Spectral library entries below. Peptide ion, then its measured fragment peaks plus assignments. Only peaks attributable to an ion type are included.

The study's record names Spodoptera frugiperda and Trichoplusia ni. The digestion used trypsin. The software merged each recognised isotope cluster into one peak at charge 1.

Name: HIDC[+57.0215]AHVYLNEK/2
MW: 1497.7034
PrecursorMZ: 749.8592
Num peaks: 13
223.156 84 a(2)
251.150 63 b(2)
367.656 14 b(6)(2+)
390.203 12 y(3)
417.192 17 b(7)(2+)
498.721 14 b(8)(2+)
499.222 16 b(8)(2+) iso1
503.282 10 y(4)
597.252 20 b(5)
666.338 21 y(5)
833.367 40 b(7)
1109.529 13 b(9)
1248.566 100 y(10)
Assignment confidence: confident, 99%

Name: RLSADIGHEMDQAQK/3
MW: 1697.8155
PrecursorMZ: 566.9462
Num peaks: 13
129.102 51 y(1)-H2O
130.087 20 y(1)-NH3
147.113 53 y(1)
258.144 15 y(2)-NH3
543.290 72 b(5)
561.271 22 precursor-NH3(3+)
712.833 56 b(13)(2+)
713.397 100 b(7)
720.336 23 y(6)
849.381 51 y(7)
979.495 65 b(9)
1225.566 62 b(11)
1353.622 70 b(12)
Assignment confidence: confident, 99%

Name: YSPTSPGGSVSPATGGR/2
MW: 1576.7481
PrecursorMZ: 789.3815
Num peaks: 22
171.113 3 int(PT-CO)
175.119 6 y(1)
181.098 5 int(PT-H2O)
199.108 3 int(PT)
223.107 3 a(2)
268.130 13 int(SPT-H2O)
286.139 4 int(SPT)
485.235 1 int(PGGSVS)
518.225 3 b(5)-H2O
536.242 1 b(5)
558.299 6 y(6)
645.330 10 y(7)
744.399 5 y(8)
831.441 4 y(9)
888.458 5 y(10)
945.473 10 y(11)
1024.517 3 y(12)-H2O
1042.528 100 y(12)
1111.549 3 y(13)-H2O
1129.562 24 y(13)
1230.612 8 y(14)
1327.660 18 y(15)
Assignment confidence: confident, 99%

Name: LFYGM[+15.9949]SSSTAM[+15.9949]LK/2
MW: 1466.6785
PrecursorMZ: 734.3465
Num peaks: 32
120.081 37 immonium F
129.102 5 y(1)-H2O
136.076 49 immonium Y
147.113 8 y(1)
205.063 4 int(GM[+15.9949])
221.093 5 int(YG)
233.165 100 a(2)
235.075 2 int(M[+15.9949]S)
260.196 5 y(2)
261.160 66 b(2)
283.144 20 int(FY-CO)
311.140 3 int(FY)
407.235 11 y(3)
414.270 3 y(4)-CH4SO
424.221 3 b(3)
462.231 4 y(9)-CH4SO(2+)
478.270 11 y(4)
494.234 3 y(9)(2+)
513.737 3 y(10)-H2O(2+)
579.315 9 y(5)
604.272 4 y(11)(2+)
666.349 19 y(6)
689.385 13 y(7)-CH4SO
753.383 39 y(7)
776.421 26 y(8)-CH4SO
822.403 4 y(8)-H2O
840.414 68 y(8)
980.474 89 y(10)-CH4SO
987.452 10 y(9)
1044.473 79 y(10)
1143.537 83 y(11)-CH4SO
1207.537 28 y(11)
Assignment confidence: confident, 99%